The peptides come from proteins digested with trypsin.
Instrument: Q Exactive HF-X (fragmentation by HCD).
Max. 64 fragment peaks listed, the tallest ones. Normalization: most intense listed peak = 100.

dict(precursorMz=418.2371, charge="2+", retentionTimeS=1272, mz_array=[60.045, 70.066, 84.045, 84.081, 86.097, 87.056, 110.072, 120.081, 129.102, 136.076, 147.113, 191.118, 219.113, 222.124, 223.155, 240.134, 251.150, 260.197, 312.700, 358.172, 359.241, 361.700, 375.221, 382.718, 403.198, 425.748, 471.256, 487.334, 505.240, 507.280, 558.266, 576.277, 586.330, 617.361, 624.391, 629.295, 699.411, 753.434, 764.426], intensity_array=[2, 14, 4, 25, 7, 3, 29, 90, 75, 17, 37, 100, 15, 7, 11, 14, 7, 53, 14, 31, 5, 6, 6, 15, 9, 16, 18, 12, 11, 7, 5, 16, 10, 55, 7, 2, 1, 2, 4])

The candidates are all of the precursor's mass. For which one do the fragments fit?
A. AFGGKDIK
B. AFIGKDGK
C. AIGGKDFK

AFGGKDIK, labeled A.

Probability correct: 0.99
Peak annotations: 191.118 (a2) | 120.081 (imm. F) | 129.102 (y1-H2O) | 617.361 (y6) | 260.197 (y2) | 147.113 (y1) | 358.172 (int. GGKD) | 84.081 (imm. K-NH3) | 576.277 (b6) | 219.113 (b2) | 382.718 (y7++) | 222.124 (b5-H2O++) | 86.097 (imm. L/I) | 375.221 (y3) | 558.266 (b6-H2O) | 764.426 (y7)